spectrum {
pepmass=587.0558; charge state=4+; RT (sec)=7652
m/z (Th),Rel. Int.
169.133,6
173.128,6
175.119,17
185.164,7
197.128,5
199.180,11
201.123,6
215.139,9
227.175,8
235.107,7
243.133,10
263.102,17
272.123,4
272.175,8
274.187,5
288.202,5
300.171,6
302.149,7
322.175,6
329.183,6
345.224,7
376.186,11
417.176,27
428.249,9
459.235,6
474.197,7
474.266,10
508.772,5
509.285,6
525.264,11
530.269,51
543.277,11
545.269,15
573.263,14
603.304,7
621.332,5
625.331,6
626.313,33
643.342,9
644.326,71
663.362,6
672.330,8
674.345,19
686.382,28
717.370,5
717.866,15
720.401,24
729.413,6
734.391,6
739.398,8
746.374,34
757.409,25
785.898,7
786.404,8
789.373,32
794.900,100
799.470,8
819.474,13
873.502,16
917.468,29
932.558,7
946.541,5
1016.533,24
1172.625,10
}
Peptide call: KAEVN[+0.9840]TIPGFDGVVKDAEEAVR (confidence 80%)
Labelled peaks: 175.119 (y1) | 197.128 (int. TI-H2O) | 215.139 (int. TI) | 235.107 (int. FD-CO) | 263.102 (int. FD) | 272.123 (int. DGV) | 274.187 (y2) | 302.149 (int. PGF) | 329.183 (b3) | 345.224 (y3) | 417.176 (int. PGFD) | 428.249 (b4) | 459.235 (y8^2+) | 474.197 (int. PGFDG) | 474.266 (y4) | 508.772 (y9^2+) | 525.264 (b5-H2O) | 530.269 (y15^3+) | 543.277 (b5) | 573.263 (int. PGFDGV) | 603.304 (y5) | 626.313 (b6-H2O) | 644.326 (b6) | 674.345 (y6) | 717.866 (y13^2+) | 729.413 (a7) | 739.398 (b7-H2O) | 746.374 (y14^2+) | 757.409 (b7) | 785.898 (y15-H2O^2+) | 786.404 (y15-H2O^2+ isotope) | 789.373 (y7) | 794.900 (y15^2+) | 917.468 (y8) | 1016.533 (y9) | 1172.625 (y11)

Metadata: The study's record names Homo sapiens and Mus musculus. For digestion, trypsin was used. Data were collected on Q Exactive.